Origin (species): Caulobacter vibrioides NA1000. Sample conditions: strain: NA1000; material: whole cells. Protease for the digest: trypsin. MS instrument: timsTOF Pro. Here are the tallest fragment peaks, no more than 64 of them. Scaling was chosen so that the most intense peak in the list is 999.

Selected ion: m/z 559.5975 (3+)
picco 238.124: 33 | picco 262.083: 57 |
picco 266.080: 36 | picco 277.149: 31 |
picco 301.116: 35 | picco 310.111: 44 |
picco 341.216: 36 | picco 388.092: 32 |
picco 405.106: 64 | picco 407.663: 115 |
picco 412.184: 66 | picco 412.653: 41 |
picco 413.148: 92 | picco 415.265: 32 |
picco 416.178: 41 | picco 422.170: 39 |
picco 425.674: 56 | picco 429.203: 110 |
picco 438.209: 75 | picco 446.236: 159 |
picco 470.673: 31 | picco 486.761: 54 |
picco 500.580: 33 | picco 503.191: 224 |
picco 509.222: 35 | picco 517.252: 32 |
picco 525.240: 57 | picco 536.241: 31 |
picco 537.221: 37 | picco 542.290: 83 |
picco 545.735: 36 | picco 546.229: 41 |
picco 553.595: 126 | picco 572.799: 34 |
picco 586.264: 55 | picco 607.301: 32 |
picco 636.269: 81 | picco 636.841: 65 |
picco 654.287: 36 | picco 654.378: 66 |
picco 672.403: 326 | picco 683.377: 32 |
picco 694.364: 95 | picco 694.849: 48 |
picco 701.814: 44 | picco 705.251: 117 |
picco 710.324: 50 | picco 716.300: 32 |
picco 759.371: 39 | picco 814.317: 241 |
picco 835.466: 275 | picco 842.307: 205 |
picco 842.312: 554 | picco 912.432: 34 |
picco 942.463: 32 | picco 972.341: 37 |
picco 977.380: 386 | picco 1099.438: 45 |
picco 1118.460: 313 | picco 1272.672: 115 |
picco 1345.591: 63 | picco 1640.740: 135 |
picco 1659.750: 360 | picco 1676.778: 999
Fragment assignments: 1676.778: parent, 842.312: b7, 672.403: y6, 1118.460: b9, 835.466: y7, 814.317: a7, 503.191: b8++, 446.236: y4, 553.595: parent-H2O+++, 705.251: b6, 1272.672: y11, 429.203: y4-NH3, 694.364: y12++, 413.148: b7-NH3++, 542.290: y5-NH3, 438.209: KGDH internal, 636.841: y11++, 405.106: b3, 1345.591: b11, 262.083: a2, 486.761: y8++, 701.814: b12++, 416.178: DKGD internal, 412.653: b7-H2O++, 572.799: y10++
Potential peptides:
- C[Carbamidomethyl]EDKGDHYLINGQK (99%)
Modifications: carbamidomethylation on C1
Monoisotopic mass: 1675.7624 Da
Mass error: +4.9 ppm
Bond coverage: 10 of 13
From protein: Acyl-CoA dehydrogenase (CCNA_02128, A0A0H3CB66)
Protein positions: 153-166
Species: Caulobacter vibrioides